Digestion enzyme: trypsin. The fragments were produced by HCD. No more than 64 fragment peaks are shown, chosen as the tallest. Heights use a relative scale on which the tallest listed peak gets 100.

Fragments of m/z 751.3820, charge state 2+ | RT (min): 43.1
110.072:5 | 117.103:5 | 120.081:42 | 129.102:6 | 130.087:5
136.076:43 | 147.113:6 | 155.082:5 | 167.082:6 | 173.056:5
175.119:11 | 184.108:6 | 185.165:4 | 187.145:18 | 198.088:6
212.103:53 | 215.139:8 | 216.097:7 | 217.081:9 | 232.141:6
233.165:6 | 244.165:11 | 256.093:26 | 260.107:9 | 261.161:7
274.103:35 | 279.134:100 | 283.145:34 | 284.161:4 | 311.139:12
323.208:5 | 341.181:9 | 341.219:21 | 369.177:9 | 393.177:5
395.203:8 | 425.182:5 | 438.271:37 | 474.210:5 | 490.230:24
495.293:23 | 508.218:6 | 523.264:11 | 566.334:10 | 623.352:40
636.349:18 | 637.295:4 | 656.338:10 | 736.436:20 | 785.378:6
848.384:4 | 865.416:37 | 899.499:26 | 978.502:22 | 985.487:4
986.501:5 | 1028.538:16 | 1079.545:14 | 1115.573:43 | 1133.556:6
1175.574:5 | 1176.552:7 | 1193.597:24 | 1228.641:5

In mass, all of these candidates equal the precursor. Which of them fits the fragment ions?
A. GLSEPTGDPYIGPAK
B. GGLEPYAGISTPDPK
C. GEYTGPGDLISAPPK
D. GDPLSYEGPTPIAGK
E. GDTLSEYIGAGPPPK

Select E (GDTLSEYIGAGPPPK). Matched b and y ions stand at 2 for A, 2 for B, 3 for C, 2 for D and 13 for E.

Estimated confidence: very strong
Assigned peaks: 147.113 is y1, 244.165 is y2, 341.219 is y3, 438.271 is y4, 495.293 is y5, 566.334 is y6, 623.352 is y7, 736.436 is y8, 899.499 is y9, 1028.538 is y10, 1115.573 is y11, 173.056 is b2, 274.103 is b3, 129.102 is y1-H2O, 130.087 is y1-NH3, 323.208 is y3-H2O, 256.093 is b3-H2O, 369.177 is b4-H2O, 136.076 is Y immonium